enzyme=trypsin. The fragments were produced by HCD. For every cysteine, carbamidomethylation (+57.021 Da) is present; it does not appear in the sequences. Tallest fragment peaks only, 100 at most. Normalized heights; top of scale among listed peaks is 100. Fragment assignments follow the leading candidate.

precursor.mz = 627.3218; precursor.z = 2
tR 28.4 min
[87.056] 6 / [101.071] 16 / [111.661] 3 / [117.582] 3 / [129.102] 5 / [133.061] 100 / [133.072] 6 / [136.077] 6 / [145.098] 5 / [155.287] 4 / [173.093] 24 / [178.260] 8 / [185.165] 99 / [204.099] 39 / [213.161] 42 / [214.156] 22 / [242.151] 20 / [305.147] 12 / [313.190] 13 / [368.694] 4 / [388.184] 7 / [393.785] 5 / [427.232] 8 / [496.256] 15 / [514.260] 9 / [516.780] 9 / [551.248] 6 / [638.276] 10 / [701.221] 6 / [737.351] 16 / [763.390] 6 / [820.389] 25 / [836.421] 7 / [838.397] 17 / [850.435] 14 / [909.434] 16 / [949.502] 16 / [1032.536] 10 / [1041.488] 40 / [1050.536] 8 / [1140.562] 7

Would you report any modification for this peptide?
No, nothing to report.

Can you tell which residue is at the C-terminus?
N, asparagine.

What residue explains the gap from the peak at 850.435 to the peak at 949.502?
Gap: 99.067 | Match: valine (V) | Residue mass: 99.068

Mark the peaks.
133.061 = y1+; 185.165 = a2+; 213.161 = b2+; 1041.488 = y10+; 204.099 = y2+; 173.093 = int(TA); 949.502 = b9+; 850.435 = b8+; 305.147 = y3+; 1032.536 = b10-H2O+; 1140.562 = y11+; 388.184 = int(SGKD); 136.077 = immonium Y; 87.056 = immonium N; 145.098 = int(TA-CO)

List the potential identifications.
IVSGKDYSVTAN
Confidence in the match: 0.99

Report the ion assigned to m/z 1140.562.
Ion y11+ is the peak at m/z 1140.562: the last 11 residues (VSGKDYSVTAN), charge 1+.

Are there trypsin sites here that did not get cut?
After K5; 1 in total.

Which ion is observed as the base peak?
m/z 133.061: y1+, the last residue (N), charge 1+.